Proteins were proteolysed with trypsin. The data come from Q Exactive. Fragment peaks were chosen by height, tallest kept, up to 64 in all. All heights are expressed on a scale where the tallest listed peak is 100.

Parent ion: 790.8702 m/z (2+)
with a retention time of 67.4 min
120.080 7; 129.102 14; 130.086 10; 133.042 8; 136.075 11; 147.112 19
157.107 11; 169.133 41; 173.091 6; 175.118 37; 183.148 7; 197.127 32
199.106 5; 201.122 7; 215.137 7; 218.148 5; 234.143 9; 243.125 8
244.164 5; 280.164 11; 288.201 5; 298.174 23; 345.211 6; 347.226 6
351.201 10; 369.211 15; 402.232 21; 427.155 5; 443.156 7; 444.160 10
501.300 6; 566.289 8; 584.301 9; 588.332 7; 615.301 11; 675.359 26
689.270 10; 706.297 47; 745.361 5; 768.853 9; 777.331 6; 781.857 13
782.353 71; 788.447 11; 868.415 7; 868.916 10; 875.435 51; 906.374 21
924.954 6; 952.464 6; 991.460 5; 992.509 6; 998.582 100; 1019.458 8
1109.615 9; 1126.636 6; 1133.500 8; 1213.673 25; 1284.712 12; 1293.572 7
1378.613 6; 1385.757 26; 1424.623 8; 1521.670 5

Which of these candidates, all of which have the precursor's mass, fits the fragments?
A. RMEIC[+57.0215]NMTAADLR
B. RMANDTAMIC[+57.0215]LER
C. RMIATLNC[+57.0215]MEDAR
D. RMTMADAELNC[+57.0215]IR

D

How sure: very high
Peak assignments: 133.04 [imm C(cam)], 157.11 [y1-H2O], 175.12 [y1], 288.20 [y2], 675.36 [y5], 689.27 [b6-NH3], 706.30 [b6], 777.33 [b7], 781.86 [precursor-H2O 2+], 782.35 [precursor-NH3 2+], 875.44 [y7], 906.37 [b8], 991.46 [a9], 1019.46 [b9], 1133.50 [b10], 1293.57 [y11], 1424.62 [y12]